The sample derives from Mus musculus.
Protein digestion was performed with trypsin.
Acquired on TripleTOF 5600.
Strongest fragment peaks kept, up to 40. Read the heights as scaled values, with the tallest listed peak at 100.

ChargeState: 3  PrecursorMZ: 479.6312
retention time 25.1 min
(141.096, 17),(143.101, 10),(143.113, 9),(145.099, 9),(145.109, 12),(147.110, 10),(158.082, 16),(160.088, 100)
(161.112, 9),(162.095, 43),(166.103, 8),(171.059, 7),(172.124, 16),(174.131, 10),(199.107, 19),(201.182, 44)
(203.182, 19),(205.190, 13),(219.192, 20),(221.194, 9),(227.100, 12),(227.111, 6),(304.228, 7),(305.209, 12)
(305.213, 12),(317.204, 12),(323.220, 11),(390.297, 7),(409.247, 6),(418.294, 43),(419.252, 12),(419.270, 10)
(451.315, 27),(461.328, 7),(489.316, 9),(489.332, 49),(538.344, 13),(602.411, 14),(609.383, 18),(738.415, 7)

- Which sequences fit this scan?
  (itraq8)-IAIPEASK(itraq8) - 0.99

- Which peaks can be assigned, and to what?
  [(305.209, "whole tag"), (390.297, "a_1"), (418.294, "b_1"), (451.315, "y_1"), (461.328, "a_2"), (489.332, "b_2"), (538.344, "y_2"), (602.411, "b_3"), (609.383, "y_3"), (738.415, "y_4")]